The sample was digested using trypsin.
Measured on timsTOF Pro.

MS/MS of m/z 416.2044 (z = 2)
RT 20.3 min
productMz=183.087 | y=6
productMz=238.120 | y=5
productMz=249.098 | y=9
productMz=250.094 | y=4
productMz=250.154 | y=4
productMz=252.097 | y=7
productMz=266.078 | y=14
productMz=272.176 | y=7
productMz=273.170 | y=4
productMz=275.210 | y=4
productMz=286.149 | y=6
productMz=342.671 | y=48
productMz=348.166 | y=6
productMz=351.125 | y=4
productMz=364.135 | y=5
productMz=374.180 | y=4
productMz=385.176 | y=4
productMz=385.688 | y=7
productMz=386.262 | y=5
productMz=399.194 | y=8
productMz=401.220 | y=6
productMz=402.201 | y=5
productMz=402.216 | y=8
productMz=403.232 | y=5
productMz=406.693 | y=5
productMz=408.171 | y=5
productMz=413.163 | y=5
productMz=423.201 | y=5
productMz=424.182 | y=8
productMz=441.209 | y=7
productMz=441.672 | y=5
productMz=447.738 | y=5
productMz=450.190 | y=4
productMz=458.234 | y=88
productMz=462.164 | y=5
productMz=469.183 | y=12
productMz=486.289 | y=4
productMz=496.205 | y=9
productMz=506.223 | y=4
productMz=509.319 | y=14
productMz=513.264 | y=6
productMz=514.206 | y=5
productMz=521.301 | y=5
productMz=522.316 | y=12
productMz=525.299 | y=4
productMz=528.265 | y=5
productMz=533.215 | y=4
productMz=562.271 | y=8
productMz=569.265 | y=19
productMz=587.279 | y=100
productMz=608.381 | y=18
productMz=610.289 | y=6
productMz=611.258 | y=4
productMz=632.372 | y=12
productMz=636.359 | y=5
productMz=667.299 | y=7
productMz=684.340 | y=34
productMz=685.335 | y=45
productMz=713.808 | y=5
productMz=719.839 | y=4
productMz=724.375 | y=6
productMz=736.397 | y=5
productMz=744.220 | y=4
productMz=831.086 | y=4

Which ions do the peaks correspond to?
y3 = 401.220, y4 = 458.234, y5 = 587.279, y6 = 684.340, y6²⁺ = 342.671, b3 = 374.180, y2-H2O = 286.149, y4-NH3 = 441.209, y5-H2O = 569.265, y6-NH3 = 667.299

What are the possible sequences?
FPEGPER
Confidence: confident, 98%